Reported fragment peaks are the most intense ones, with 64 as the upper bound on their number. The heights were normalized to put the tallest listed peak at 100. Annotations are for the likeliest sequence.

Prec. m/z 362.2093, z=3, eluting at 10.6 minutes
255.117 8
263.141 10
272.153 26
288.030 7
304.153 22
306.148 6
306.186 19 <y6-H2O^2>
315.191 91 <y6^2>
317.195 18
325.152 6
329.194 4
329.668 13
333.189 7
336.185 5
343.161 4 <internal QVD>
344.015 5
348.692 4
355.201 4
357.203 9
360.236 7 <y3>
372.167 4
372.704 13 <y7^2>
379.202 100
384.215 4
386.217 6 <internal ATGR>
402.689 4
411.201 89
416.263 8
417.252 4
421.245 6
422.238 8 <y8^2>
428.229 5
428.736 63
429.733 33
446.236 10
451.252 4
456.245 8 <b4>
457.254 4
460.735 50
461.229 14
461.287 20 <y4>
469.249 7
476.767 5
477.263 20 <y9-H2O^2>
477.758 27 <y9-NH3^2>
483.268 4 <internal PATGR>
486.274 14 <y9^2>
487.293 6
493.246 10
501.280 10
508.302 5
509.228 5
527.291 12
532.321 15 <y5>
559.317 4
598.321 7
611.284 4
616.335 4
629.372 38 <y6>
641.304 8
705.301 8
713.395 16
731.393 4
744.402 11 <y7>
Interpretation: LQVDPATGRK
Probability correct: 0.99
Elemental formula: C46H81N15O15
Monoisotopic mass: 1083.6037 Da
Mass error: +2.2 ppm
Explained intensity: 31%
Cleavages seen: 7 of 9
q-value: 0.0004
Measured neutral mass: 1083.606 Da
Residues whose order the peaks leave open: G8-K10

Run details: The sample analysed here came from Myxococcus xanthus DK 1622. Proteolysis was carried out with trypsin. Data were collected with HCD fragmentation on Orbitrap Exploris 480.